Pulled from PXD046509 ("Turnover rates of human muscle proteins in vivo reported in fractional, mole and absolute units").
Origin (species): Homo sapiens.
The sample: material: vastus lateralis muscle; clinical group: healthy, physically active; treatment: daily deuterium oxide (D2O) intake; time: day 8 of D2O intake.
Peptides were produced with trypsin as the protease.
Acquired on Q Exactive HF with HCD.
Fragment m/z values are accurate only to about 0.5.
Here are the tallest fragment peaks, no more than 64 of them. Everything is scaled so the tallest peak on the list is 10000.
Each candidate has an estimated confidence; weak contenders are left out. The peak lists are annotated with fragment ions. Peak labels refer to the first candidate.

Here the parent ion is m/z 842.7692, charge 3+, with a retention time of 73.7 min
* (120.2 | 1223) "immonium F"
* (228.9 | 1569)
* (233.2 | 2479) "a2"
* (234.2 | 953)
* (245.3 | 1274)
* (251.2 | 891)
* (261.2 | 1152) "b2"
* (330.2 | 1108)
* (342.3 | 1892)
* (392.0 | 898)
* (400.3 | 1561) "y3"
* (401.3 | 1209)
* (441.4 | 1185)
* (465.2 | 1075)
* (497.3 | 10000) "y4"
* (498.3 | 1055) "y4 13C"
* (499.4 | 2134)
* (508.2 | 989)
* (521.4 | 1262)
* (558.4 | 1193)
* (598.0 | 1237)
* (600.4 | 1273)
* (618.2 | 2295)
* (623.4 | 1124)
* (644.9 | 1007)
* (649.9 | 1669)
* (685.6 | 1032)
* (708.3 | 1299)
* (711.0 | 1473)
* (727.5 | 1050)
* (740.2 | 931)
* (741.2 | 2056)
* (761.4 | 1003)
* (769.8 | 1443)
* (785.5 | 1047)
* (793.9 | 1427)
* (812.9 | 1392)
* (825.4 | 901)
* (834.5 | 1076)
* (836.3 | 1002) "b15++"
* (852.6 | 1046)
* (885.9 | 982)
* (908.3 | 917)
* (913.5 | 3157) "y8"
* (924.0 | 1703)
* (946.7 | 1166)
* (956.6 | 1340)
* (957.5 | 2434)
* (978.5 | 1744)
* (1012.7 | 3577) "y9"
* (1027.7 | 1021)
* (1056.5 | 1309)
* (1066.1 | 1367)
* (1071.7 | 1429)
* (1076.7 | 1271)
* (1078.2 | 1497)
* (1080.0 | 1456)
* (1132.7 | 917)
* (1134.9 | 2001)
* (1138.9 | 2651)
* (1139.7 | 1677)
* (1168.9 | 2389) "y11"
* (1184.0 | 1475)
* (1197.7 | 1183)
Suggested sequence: FLEYETDLTFVGVVGMLDPPRK (probable)
Error: -0.7 ppm; Intensity explained: 27%; Backbone bonds with an ion: 7 of 21; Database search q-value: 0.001; Protein: Sarcoplasmic/endoplasmic reticulum calcium ATPase 1 (ATP2A1, O14983); Residues: 584-605; Protein's organism: Homo sapiens; Observed mass: 2525.286 Da; Order not shown by the fragments: F1-L2, E3-V11, G12-V13, M16-D18, P20-K22